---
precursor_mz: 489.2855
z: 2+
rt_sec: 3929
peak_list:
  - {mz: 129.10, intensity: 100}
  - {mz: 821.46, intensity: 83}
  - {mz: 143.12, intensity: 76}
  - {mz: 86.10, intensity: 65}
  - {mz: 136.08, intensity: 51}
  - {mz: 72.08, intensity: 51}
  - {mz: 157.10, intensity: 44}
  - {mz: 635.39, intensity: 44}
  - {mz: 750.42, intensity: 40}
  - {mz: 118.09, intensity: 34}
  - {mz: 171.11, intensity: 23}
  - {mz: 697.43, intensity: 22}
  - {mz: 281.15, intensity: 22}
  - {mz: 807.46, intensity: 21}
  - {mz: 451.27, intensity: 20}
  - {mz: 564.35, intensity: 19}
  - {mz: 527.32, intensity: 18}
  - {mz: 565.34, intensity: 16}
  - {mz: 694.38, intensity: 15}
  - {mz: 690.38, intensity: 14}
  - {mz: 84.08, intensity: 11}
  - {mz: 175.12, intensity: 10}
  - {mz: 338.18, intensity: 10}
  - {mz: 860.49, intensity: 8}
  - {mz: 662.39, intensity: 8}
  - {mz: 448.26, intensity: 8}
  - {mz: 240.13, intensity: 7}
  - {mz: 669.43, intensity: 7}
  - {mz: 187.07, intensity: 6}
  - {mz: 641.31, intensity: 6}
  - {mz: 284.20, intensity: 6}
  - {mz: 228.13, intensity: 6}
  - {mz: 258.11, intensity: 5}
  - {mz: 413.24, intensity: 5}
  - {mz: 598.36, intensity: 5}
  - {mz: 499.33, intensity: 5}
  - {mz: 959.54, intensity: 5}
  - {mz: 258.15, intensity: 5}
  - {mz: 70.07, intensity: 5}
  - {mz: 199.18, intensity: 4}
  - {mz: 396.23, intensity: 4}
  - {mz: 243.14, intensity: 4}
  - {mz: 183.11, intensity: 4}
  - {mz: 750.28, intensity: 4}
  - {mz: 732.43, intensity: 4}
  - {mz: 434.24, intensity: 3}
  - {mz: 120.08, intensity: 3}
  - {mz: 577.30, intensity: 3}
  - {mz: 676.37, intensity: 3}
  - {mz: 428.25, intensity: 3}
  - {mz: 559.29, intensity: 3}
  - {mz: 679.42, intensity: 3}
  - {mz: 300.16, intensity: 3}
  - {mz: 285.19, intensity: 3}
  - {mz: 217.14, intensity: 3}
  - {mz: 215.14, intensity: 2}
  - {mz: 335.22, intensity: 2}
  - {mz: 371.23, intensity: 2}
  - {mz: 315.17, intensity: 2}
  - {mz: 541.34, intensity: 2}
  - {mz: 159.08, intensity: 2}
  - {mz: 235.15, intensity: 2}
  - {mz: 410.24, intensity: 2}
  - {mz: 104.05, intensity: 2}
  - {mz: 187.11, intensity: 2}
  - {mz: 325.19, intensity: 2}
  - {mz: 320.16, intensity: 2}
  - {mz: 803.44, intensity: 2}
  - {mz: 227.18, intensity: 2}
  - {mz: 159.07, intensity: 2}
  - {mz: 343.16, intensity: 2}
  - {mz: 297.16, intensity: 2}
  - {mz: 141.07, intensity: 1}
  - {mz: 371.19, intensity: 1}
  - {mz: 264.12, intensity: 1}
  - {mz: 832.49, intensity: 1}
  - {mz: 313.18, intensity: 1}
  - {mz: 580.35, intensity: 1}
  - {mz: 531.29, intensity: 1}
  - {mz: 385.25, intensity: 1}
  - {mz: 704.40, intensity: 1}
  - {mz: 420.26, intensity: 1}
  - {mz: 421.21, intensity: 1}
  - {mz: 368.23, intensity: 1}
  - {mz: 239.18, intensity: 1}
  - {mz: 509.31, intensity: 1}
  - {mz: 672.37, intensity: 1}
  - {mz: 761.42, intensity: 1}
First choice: GLLEKGVYV
Confidence: 0.99
Mods: none
Elemental formula: C46H76N10O13
Calculated mass: 976.5593 Da
Error: -2.9 ppm
Share of listed intensity explained: 63%
Backbone bonds with an ion: 7 of 8
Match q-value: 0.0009
What each peak is:
118.09  y1
281.15  y2
565.34  y5
694.38  y6
807.46  y7
171.11  b2
284.20  b3
413.24  b4
541.34  b5
598.36  b6
697.43  b7
860.49  b8
676.37  y6-H2O
580.35  b6-H2O
679.42  b7-H2O
143.12  a2
385.25  a4
669.43  a7
832.49  a8
129.10  GV-CO internal
157.10  GV internal
199.18  LL-CO internal
215.14  LE-CO internal
227.18  LL internal
240.13  EK-H2O internal
243.14  LE internal
258.15  EK internal
285.19  KGV internal
297.16  EKG-H2O internal
315.17  EKG internal
320.16  GVY internal
371.23  LEK internal
428.25  LEKG internal
448.26  KGVY internal
72.08  imm. V
84.08  imm. K-NH3
86.10  imm. L/I
136.08  imm. Y

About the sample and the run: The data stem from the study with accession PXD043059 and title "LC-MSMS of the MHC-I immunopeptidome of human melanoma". The specimen is from Homo sapiens. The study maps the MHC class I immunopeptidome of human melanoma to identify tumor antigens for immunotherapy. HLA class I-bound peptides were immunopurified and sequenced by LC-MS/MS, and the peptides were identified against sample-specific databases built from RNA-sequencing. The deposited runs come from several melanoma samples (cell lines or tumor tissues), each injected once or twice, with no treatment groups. Conditions of this sample: extract: MHC class I immunoprecipitated peptides. No protease digestion was performed before the peptides were measured. Instrument of acquisition: orbitrap.